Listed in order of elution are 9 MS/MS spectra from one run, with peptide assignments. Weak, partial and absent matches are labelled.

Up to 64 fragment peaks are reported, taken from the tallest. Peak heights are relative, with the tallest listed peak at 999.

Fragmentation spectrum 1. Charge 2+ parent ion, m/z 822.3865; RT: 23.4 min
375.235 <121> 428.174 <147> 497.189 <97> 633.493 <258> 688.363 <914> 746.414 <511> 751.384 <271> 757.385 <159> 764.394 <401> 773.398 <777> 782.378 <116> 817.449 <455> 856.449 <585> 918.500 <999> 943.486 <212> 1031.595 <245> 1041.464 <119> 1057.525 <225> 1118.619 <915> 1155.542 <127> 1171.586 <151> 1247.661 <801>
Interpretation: S[+79.9663]TQESLTAGGTDLKR
Assignment confidence: 55%
Lower-ranked matches: ST[+79.9663]QESLTAGGTDLKR 45%
Too few site-determining ions to place the modification firmly.
Precursor neutral mass: 1642.758 Da
Interpreted peaks, taking the likeliest candidate:
b4-H3PO4 428.17
y13^2 688.36
y7 746.41
prec-H3PO4^2 773.40
y8 817.45
y9 918.50
y10 1031.60
y11 1118.62
y12 1247.66

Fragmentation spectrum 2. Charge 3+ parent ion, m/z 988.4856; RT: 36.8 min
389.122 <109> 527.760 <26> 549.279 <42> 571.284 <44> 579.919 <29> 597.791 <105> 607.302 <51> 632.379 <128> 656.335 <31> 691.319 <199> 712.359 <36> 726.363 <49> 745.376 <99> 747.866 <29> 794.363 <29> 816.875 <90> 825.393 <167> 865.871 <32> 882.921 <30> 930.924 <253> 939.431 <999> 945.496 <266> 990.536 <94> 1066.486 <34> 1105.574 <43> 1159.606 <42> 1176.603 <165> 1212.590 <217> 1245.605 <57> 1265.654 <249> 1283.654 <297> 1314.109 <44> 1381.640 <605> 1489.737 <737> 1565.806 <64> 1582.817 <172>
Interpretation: KQEGPATQVDSAVGTLPATS[+79.9663]PQSTSVQAK
Assignment confidence: 75%
Lower-ranked matches: KQEGPATQVDSAVGTLPAT[+79.9663]SPQSTSVQAK 10%
Too few site-determining ions to place the modification firmly.
Precursor neutral mass: 2962.435 Da
Interpreted peaks, taking the likeliest candidate:
b10^2 527.76
b11^2 571.28
b12-H2O^2 597.79
b13^2 656.34
y13^2 691.32
b7 712.36
b15-H2O^2 726.36
y14^2 747.87
y9 945.50
b12 1212.59
y13-H3PO4 1283.65
y13 1381.64
b16-NH3 1565.81
b16 1582.82

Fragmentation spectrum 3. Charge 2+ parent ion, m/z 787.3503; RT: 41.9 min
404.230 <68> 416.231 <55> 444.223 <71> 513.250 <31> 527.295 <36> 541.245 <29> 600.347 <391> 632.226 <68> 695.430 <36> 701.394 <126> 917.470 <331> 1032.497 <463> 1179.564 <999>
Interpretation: GS[+79.9663]GIFDESTPVQTR
Assignment confidence: 90%
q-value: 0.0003; Precursor neutral mass: 1572.686 Da
Interpreted peaks:
y3 404.23
b5-H3PO4 444.22
y5 600.35
y6 701.39
y8 917.47
y9 1032.50
y10 1179.56

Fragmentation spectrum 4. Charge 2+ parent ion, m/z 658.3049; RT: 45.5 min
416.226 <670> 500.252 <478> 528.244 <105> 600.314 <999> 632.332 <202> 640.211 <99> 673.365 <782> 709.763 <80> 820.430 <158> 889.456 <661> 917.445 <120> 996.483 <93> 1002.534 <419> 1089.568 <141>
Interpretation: QSIS[+79.9663]FSGLPSGR
Assignment confidence: 99%
Precursor neutral mass: 1314.595 Da
Interpreted peaks:
y4 416.23
y7 673.37
y8 820.43
y9-H3PO4 889.46
y10-H3PO4 1002.53
y11-H3PO4 1089.57

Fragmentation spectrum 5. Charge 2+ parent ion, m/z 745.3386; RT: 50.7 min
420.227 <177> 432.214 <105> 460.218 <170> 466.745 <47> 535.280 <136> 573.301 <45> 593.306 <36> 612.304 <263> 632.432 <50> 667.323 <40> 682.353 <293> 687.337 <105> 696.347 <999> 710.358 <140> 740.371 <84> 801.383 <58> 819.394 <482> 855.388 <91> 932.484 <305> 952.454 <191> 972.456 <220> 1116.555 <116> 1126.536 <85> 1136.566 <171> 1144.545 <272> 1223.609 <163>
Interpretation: S[+79.9663]VSGFLHFDTATK
Assignment confidence: 99%
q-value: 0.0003; Precursor neutral mass: 1488.663 Da
Interpreted peaks:
b5-H3PO4 460.22
y8^2 466.75
y5 535.28
b6-H3PO4 573.30
y11^2 612.30
y6 682.35
prec-H3PO4^2 696.35
b7-H3PO4 710.36
y7-H2O 801.38
y7 819.39
y8 932.48
b9-H3PO4 972.46
y10 1136.57
b11-H3PO4 1144.55
y11 1223.61

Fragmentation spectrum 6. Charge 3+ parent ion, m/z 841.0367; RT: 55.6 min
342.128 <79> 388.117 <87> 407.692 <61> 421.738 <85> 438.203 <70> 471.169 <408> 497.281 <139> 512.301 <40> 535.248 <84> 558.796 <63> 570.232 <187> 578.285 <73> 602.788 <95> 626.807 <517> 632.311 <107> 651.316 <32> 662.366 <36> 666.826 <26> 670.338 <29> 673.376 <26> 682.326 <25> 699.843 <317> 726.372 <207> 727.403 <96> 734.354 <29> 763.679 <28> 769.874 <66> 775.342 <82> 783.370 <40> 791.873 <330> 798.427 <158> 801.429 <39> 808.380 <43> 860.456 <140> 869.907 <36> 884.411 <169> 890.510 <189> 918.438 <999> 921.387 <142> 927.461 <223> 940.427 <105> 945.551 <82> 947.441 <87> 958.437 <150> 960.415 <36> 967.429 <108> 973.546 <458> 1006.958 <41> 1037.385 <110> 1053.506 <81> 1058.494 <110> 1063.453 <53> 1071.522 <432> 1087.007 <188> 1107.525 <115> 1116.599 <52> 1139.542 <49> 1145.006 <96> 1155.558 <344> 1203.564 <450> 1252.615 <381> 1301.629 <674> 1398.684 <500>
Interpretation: [+42.0106]-SEETVPEAAS[+79.9663]PPPPQGQPYFDR
Assignment confidence: 90%
Precursor neutral mass: 2520.088 Da
Interpreted peaks:
b4-H2O 471.17
y10^2 602.79
y11^2 651.32
y12^2 699.84
y13-H3PO4^2 734.35
y14-H3PO4^2 769.87
prec-H3PO4^3 808.38
y16-H3PO4^2 869.91
y17-H3PO4^2 918.44
y17^2 967.43
y9 1107.53
y11 1301.63
y12 1398.68

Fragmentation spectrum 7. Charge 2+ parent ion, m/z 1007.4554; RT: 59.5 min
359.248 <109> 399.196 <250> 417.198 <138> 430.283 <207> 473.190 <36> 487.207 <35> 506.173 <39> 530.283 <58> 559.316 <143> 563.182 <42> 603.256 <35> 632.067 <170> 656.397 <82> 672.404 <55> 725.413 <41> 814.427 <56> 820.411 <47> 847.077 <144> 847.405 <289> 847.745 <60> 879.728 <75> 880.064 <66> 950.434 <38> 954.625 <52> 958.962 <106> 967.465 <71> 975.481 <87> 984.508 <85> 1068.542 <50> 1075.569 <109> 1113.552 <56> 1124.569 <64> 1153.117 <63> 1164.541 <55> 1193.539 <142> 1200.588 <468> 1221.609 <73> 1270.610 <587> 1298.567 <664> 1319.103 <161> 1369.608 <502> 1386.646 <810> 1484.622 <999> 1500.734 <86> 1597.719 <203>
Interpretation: SESLIDASEDS[+79.9663]QLEAAIR
Assignment confidence: 99%
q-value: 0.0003; Precursor neutral mass: 2012.896 Da
Interpreted peaks:
b4 417.20
y4 430.28
b5 530.28
y5 559.32
y6 672.40
y8-NH3 950.43
y8 967.47
y9-H3PO4 984.51
y10-H3PO4 1113.55
y10-H2O 1193.54
y11-H3PO4 1200.59
y11 1298.57
y12 1369.61
y13-H3PO4 1386.65
y13 1484.62
y14 1597.72

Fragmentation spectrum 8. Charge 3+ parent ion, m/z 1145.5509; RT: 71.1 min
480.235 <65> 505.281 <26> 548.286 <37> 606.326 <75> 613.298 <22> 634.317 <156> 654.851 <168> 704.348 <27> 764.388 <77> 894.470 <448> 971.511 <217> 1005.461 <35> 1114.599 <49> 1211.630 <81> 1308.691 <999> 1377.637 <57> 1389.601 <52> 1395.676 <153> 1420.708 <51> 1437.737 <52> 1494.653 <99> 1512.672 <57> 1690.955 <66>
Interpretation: DIS[+79.9663]PEKSELDLGEPGPPGVEPPPQLLDIQC[+57.0215]K
Assignment confidence: 45%
Lower-ranked matches: DISPEKS[+79.9663]ELDLGEPGPPGVEPPPQLLDIQC[+57.0215]K 10%
Too few site-determining ions to place the modification firmly.
Precursor neutral mass: 3433.631 Da
Interpreted peaks, taking the likeliest candidate:
y4 548.29
y10^2 606.33
y11^2 654.85
y16^2 894.47
y18^2 971.51
y9 1114.60
y10 1211.63
y11 1308.69
b13-H3PO4 1395.68
y12-NH3 1420.71
y12 1437.74

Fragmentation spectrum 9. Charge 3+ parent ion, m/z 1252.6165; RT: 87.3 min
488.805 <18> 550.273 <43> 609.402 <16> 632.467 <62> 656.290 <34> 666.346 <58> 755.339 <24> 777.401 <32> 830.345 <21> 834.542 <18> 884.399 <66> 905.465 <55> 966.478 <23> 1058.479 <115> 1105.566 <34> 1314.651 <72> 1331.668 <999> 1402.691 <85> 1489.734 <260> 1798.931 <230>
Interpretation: QM[+15.9949]LESSGDPLPLSDQDVEPVLSAPESLQNLFNNR
Assignment confidence: 55%
Precursor neutral mass: 3754.828 Da
Interpreted peaks:
y4 550.27
PLSDQD internal 656.29
y11^2 666.35
y6 777.40
y7 905.47
y9 1105.57
y11-NH3 1314.65
y11 1331.67
y12 1402.69
y13 1489.73
y16 1798.93

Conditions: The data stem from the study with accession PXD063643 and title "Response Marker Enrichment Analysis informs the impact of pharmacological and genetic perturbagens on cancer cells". Species of origin: Homo sapiens. This study builds and validates an enrichment method, Response Marker Enrichment Analysis, for inferring the effects of drugs on cancer cells from proteomics data. In this phosphoproteomics set, three acute myeloid leukaemia cell lines (P31/FUJ, MV4-11, HL-60) were treated with cytarabine for 2, 6 or 24 hours or left as controls, in triplicate, to build compound activity marker signatures. The sample: strain: MV4-11; material: acute myeloid leukaemia cell line cells; health: acute myeloid leukaemia; treatment: cytarabine; dose: 2 µM; time: 2 h; extract: phosphopeptide enrichment (TiO2). Protease: trypsin. Tandem mass spectra were obtained on Q Exactive.